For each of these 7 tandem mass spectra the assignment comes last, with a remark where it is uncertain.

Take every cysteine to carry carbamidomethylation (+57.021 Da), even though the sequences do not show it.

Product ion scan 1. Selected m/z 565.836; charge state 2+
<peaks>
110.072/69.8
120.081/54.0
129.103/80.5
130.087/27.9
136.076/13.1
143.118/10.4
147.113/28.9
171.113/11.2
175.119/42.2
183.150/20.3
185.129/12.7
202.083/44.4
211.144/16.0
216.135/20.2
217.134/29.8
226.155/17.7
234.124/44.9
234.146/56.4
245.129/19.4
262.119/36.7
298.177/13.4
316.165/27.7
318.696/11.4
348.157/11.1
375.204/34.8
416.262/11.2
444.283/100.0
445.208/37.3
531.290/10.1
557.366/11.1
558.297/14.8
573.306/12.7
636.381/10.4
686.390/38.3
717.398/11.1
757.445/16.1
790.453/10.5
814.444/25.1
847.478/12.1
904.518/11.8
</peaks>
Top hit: KPFAEIPLSK picked at isotope +1
Conf.: 0.90
Also possible: n/a
Calculated monoisotopic mass: 1128.6543 Da
Cleavages seen: 6 of 9
Fragment annotation:
<peaks>
110.072/69.8 "n/a"
120.081/54.0 "imm. F"
129.103/80.5 "y1-H2O"
130.087/27.9 "y1-NH3"
136.076/13.1 "n/a"
143.118/10.4 "n/a"
147.113/28.9 "y1"
171.113/11.2 "n/a"
175.119/42.2 "n/a"
183.150/20.3 "n/a"
185.129/12.7 "n/a"
202.083/44.4 "n/a"
211.144/16.0 "n/a"
216.135/20.2 "y2-H2O"
217.134/29.8 "n/a"
226.155/17.7 "b2"
234.124/44.9 "n/a"
234.146/56.4 "y2"
245.129/19.4 "n/a"
262.119/36.7 "n/a"
298.177/13.4 "int. PLS"
316.165/27.7 "int. PFA"
318.696/11.4 "n/a"
348.157/11.1 "int. FAE"
375.204/34.8 "n/a"
416.262/11.2 "n/a"
444.283/100.0 "y4"
445.208/37.3 "int. PFAE"
531.290/10.1 "n/a"
557.366/11.1 "y5"
558.297/14.8 "int. PFAEI"
573.306/12.7 "b5"
636.381/10.4 "n/a"
686.390/38.3 "b6"
717.398/11.1 "n/a"
757.445/16.1 "y7"
790.453/10.5 "n/a"
814.444/25.1 "n/a"
847.478/12.1 "n/a"
904.518/11.8 "y8"
</peaks>

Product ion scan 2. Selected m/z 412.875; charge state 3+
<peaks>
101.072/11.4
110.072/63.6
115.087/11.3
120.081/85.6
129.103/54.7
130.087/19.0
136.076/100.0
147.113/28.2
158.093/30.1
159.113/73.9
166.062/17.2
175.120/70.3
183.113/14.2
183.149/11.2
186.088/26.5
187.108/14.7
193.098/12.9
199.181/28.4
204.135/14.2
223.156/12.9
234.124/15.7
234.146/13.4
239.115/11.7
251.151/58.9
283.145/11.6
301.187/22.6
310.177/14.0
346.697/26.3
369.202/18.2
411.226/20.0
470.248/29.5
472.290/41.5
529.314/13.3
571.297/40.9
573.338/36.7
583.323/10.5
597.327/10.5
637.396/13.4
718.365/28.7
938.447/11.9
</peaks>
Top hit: INAGYFTTGHR
Conf.: 0.99
Also possible: n/a
Calculated monoisotopic mass: 1235.6047 Da
Cleavages seen: 6 of 10
Fragment annotation:
<peaks>
101.072/11.4 "n/a"
110.072/63.6 "imm. H"
115.087/11.3 "n/a"
120.081/85.6 "imm. F"
129.103/54.7 "n/a"
130.087/19.0 "n/a"
136.076/100.0 "imm. Y"
147.113/28.2 "n/a"
158.093/30.1 "y1-NH3"
159.113/73.9 "n/a"
166.062/17.2 "n/a"
175.120/70.3 "y1"
183.113/14.2 "n/a"
183.149/11.2 "n/a"
186.088/26.5 "int. NA"
187.108/14.7 "n/a"
193.098/12.9 "n/a"
199.181/28.4 "n/a"
204.135/14.2 "n/a"
223.156/12.9 "n/a"
234.124/15.7 "n/a"
234.146/13.4 "n/a"
239.115/11.7 "n/a"
251.151/58.9 "n/a"
283.145/11.6 "n/a"
301.187/22.6 "n/a"
310.177/14.0 "n/a"
346.697/26.3 "n/a"
369.202/18.2 "y3"
411.226/20.0 "n/a"
470.248/29.5 "y4"
472.290/41.5 "n/a"
529.314/13.3 "n/a"
571.297/40.9 "y5"
573.338/36.7 "n/a"
583.323/10.5 "n/a"
597.327/10.5 "n/a"
637.396/13.4 "n/a"
718.365/28.7 "y6"
938.447/11.9 "y8"
</peaks>

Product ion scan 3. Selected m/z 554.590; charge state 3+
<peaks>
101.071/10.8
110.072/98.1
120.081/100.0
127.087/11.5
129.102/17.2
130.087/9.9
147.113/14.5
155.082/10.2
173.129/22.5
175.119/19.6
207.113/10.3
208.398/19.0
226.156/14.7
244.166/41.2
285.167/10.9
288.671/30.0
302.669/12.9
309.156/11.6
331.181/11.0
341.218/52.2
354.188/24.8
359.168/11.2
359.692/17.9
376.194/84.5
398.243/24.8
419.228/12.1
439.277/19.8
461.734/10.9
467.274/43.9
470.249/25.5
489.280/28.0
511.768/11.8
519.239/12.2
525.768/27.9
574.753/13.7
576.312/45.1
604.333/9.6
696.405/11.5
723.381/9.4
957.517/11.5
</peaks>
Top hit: VTT(+79.97)PQGSTSFSIGGSR
Conf.: 0.25
Also possible: VTTPQGS(+79.97)TSFSIGGSR 0.20; VTTPQGST(+79.97)SFSIGGSR 0.15; VTTPQGSTS(+79.97)FSIGGSR 0.15; none of these 0.25
Fragment annotation for the first candidate:
<peaks>
101.071/10.8 "imm. Q"
110.072/98.1 "n/a"
120.081/100.0 "imm. F"
127.087/11.5 "n/a"
129.102/17.2 "n/a"
130.087/9.9 "n/a"
147.113/14.5 "n/a"
155.082/10.2 "n/a"
173.129/22.5 "a2"
175.119/19.6 "y1"
207.113/10.3 "n/a"
208.398/19.0 "n/a"
226.156/14.7 "n/a"
244.166/41.2 "n/a"
285.167/10.9 "n/a"
288.671/30.0 "n/a"
302.669/12.9 "n/a"
309.156/11.6 "n/a"
331.181/11.0 "n/a"
341.218/52.2 "n/a"
354.188/24.8 "n/a"
359.168/11.2 "y4-NH3"
359.692/17.9 "n/a"
376.194/84.5 "y4"
398.243/24.8 "n/a"
419.228/12.1 "n/a"
439.277/19.8 "n/a"
461.734/10.9 "n/a"
467.274/43.9 "n/a"
470.249/25.5 "n/a"
489.280/28.0 "y5"
511.768/11.8 "n/a"
519.239/12.2 "n/a"
525.768/27.9 "n/a"
574.753/13.7 "n/a"
576.312/45.1 "y6"
604.333/9.6 "n/a"
696.405/11.5 "n/a"
723.381/9.4 "y7"
957.517/11.5 "n/a"
</peaks>

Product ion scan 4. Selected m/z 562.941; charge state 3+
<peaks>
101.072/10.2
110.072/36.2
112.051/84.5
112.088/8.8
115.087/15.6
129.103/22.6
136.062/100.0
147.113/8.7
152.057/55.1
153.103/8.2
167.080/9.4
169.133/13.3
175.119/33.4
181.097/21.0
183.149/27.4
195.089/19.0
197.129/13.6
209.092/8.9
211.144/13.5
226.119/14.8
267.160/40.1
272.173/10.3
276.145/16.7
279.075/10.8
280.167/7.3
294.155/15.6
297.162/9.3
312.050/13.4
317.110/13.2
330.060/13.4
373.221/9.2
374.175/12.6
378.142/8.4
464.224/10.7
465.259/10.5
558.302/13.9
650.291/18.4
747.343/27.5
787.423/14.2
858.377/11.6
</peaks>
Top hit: HGVPVSPQPPHT(+79.97)PTR
Conf.: 0.90
Also possible: n/a
Calculated monoisotopic mass: 1685.8039 Da
Cleavages seen: 4 of 14
Fragment annotation:
<peaks>
101.072/10.2 "imm. Q"
110.072/36.2 "imm. H"
112.051/84.5 "n/a"
112.088/8.8 "imm. R-NH3"
115.087/15.6 "n/a"
129.103/22.6 "n/a"
136.062/100.0 "n/a"
147.113/8.7 "n/a"
152.057/55.1 "n/a"
153.103/8.2 "n/a"
167.080/9.4 "n/a"
169.133/13.3 "n/a"
175.119/33.4 "y1"
181.097/21.0 "n/a"
183.149/27.4 "n/a"
195.089/19.0 "b2"
197.129/13.6 "n/a"
209.092/8.9 "n/a"
211.144/13.5 "n/a"
226.119/14.8 "n/a"
267.160/40.1 "n/a"
272.173/10.3 "n/a"
276.145/16.7 "b3-H2O"
279.075/10.8 "n/a"
280.167/7.3 "n/a"
294.155/15.6 "b3"
297.162/9.3 "y5-H3PO4²⁺"
312.050/13.4 "n/a"
317.110/13.2 "n/a"
330.060/13.4 "n/a"
373.221/9.2 "y3"
374.175/12.6 "n/a"
378.142/8.4 "n/a"
464.224/10.7 "n/a"
465.259/10.5 "n/a"
558.302/13.9 "b11-H2O²⁺"
650.291/18.4 "n/a"
747.343/27.5 "n/a"
787.423/14.2 "y7-H3PO4"
858.377/11.6 "n/a"
</peaks>

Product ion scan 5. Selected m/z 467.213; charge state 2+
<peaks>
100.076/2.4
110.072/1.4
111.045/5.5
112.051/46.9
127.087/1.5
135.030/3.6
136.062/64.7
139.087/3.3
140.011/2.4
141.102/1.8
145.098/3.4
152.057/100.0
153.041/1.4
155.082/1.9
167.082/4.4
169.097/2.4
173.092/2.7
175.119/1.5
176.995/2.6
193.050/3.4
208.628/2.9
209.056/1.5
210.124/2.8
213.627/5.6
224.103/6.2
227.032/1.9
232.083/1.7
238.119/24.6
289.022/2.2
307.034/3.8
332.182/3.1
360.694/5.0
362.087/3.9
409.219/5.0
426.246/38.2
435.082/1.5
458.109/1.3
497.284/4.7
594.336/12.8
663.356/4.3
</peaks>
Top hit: ATS(+79.97)PAPGPR
Conf.: 0.99
Also possible: n/a
Calculated monoisotopic mass: 932.4117 Da
Cleavages seen: 5 of 8
Fragment annotation:
<peaks>
100.076/2.4 "n/a"
110.072/1.4 "n/a"
111.045/5.5 "n/a"
112.051/46.9 "n/a"
127.087/1.5 "n/a"
135.030/3.6 "n/a"
136.062/64.7 "n/a"
139.087/3.3 "n/a"
140.011/2.4 "n/a"
141.102/1.8 "n/a"
145.098/3.4 "a2"
152.057/100.0 "n/a"
153.041/1.4 "n/a"
155.082/1.9 "b2-H2O"
167.082/4.4 "n/a"
169.097/2.4 "n/a"
173.092/2.7 "b2"
175.119/1.5 "y1"
176.995/2.6 "n/a"
193.050/3.4 "n/a"
208.628/2.9 "n/a"
209.056/1.5 "n/a"
210.124/2.8 "n/a"
213.627/5.6 "y4²⁺"
224.103/6.2 "n/a"
227.032/1.9 "n/a"
232.083/1.7 "n/a"
238.119/24.6 "n/a"
289.022/2.2 "n/a"
307.034/3.8 "n/a"
332.182/3.1 "y7-H3PO4²⁺"
360.694/5.0 "n/a"
362.087/3.9 "n/a"
409.219/5.0 "y4-NH3"
426.246/38.2 "y4"
435.082/1.5 "n/a"
458.109/1.3 "n/a"
497.284/4.7 "y5"
594.336/12.8 "y6"
663.356/4.3 "y7-H3PO4"
</peaks>

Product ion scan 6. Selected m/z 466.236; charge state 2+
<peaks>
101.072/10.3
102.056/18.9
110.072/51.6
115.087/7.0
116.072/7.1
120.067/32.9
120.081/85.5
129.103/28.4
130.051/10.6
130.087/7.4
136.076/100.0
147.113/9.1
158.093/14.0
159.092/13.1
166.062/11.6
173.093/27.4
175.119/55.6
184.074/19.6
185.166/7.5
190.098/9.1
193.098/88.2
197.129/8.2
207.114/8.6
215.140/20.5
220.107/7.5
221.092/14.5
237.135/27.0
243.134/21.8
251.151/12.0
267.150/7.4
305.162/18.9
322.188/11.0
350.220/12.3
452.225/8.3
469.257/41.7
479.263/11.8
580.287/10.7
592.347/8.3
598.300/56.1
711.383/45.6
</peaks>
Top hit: GYIEFFR
Conf.: 0.99
Also possible: n/a
Calculated monoisotopic mass: 930.4600 Da
Cleavages seen: 5 of 6
Fragment annotation:
<peaks>
101.072/10.3 "n/a"
102.056/18.9 "imm. E"
110.072/51.6 "n/a"
115.087/7.0 "n/a"
116.072/7.1 "n/a"
120.067/32.9 "n/a"
120.081/85.5 "imm. F"
129.103/28.4 "n/a"
130.051/10.6 "n/a"
130.087/7.4 "n/a"
136.076/100.0 "imm. Y"
147.113/9.1 "n/a"
158.093/14.0 "y1-NH3"
159.092/13.1 "n/a"
166.062/11.6 "n/a"
173.093/27.4 "n/a"
175.119/55.6 "y1"
184.074/19.6 "n/a"
185.166/7.5 "n/a"
190.098/9.1 "n/a"
193.098/88.2 "a2"
197.129/8.2 "n/a"
207.114/8.6 "n/a"
215.140/20.5 "int. IE-CO"
220.107/7.5 "n/a"
221.092/14.5 "b2"
237.135/27.0 "n/a"
243.134/21.8 "int. IE"
251.151/12.0 "n/a"
267.150/7.4 "n/a"
305.162/18.9 "y2-NH3"
322.188/11.0 "y2"
350.220/12.3 "n/a"
452.225/8.3 "y3-NH3"
469.257/41.7 "y3"
479.263/11.8 "n/a"
580.287/10.7 "y4-H2O"
592.347/8.3 "n/a"
598.300/56.1 "y4"
711.383/45.6 "y5"
</peaks>

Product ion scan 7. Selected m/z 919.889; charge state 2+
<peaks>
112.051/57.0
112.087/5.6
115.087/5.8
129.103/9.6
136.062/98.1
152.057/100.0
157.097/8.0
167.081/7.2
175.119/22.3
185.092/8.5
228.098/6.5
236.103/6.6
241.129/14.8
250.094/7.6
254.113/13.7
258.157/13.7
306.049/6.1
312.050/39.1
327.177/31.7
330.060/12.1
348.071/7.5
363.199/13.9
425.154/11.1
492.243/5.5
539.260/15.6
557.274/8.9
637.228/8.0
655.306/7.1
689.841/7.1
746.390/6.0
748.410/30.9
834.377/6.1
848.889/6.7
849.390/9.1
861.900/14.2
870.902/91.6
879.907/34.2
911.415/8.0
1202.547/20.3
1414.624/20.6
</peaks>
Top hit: TRS(+79.97)PDYQQQYESTR
Conf.: 0.99
Also possible: n/a
Calculated monoisotopic mass: 1837.7632 Da
Cleavages seen: 8 of 13
Fragment annotation:
<peaks>
112.051/57.0 "n/a"
112.087/5.6 "imm. R-NH3"
115.087/5.8 "n/a"
129.103/9.6 "n/a"
136.062/98.1 "n/a"
152.057/100.0 "n/a"
157.097/8.0 "n/a"
167.081/7.2 "n/a"
175.119/22.3 "y1"
185.092/8.5 "n/a"
228.098/6.5 "n/a"
236.103/6.6 "n/a"
241.129/14.8 "b2-NH3"
250.094/7.6 "n/a"
254.113/13.7 "n/a"
258.157/13.7 "b2"
306.049/6.1 "n/a"
312.050/39.1 "n/a"
327.177/31.7 "b3-H3PO4"
330.060/12.1 "n/a"
348.071/7.5 "n/a"
363.199/13.9 "y3"
425.154/11.1 "b3"
492.243/5.5 "y4"
539.260/15.6 "b5-H3PO4"
557.274/8.9 "n/a"
637.228/8.0 "b5"
655.306/7.1 "y5"
689.841/7.1 "n/a"
746.390/6.0 "n/a"
748.410/30.9 "n/a"
834.377/6.1 "n/a"
848.889/6.7 "n/a"
849.390/9.1 "n/a"
861.900/14.2 "n/a"
870.902/91.6 "parent-H3PO4²⁺"
879.907/34.2 "n/a"
911.415/8.0 "y7"
1202.547/20.3 "y9"
1414.624/20.6 "y11"
</peaks>

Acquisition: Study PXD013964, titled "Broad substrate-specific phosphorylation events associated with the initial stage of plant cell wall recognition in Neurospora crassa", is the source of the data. The sample was prepared from Neurospora crassa. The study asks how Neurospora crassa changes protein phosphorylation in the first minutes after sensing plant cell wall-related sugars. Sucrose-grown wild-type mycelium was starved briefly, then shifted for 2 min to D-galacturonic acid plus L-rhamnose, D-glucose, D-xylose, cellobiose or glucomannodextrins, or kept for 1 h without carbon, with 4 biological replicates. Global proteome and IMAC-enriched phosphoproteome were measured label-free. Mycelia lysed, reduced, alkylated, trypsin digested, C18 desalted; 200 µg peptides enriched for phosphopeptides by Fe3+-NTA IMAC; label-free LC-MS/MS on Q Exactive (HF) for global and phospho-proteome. Proteolysis was carried out with trypsin.